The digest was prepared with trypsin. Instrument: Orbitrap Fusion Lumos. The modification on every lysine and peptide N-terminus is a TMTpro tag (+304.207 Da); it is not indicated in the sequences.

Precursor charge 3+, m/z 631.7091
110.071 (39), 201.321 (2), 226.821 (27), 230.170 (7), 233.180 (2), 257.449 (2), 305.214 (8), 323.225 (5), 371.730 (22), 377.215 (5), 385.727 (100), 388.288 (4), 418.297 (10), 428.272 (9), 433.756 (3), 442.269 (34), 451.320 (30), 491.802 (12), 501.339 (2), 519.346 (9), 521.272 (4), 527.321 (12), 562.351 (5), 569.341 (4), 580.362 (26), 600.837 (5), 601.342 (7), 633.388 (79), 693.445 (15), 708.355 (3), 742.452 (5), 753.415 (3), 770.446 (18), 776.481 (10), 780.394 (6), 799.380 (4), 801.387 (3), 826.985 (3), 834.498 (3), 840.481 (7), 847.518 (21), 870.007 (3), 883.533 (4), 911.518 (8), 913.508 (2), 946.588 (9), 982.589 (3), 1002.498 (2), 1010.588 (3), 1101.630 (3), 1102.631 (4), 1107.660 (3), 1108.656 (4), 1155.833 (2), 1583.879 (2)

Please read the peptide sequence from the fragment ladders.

The precursor sits at m/z 631.7091 with charge 3+, so the neutral mass is 1892.105 Da.

Series: y; read from: C-terminus; start: water plus a proton (19.018):
y1 451.320: +432.302 = K(+304.21)
y2 580.362: +129.042 = E
y3 693.445: +113.083 = L/I
y4 840.481: +147.036 = M(+15.99)
y5 911.518: +71.037 = A
y6 1010.588: +99.070 = V
Delta mass, final y ion to intact peptide (MH+): 882.52 = an unread stretch

b series (read from the N-terminus; start 1.007, a proton):
b1 418.297: +417.290 = L/I with the terminal +304.21
b2 519.346: +101.049 = T
b3 633.388: +114.042 = N
b4 770.446: +137.058 = H
b5 883.533: +113.087 = L/I
b6 982.589: +99.056 = V

We match the spectrum to ITNHLVAM[Oxidation]IEK, calculated mass 1892.105 Da. These steps cannot tell L from I.

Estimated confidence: secure
Peak annotations:
imm. H 110.071
intact tag 305.214
b4-NH3(2+) 377.215
b4(2+) 385.727
b1 418.297
b5-NH3(2+) 433.756
b5(2+) 442.269
y1 451.320
b6(2+) 491.802
b2-H2O 501.339
b2 519.346
b7(2+) 527.321
y2-H2O 562.351
y2 580.362
b8(2+) 600.837
b8(2+) 13C 601.342
b3 633.388
y3 693.445
a4 742.452
b4-NH3 753.415
b4 770.446
y4-CH4SO 776.481
y4 840.481
y5-CH4SO 847.518
b5 883.533
y5 911.518
y6-CH4SO 946.588
b6 982.589
y6 1010.588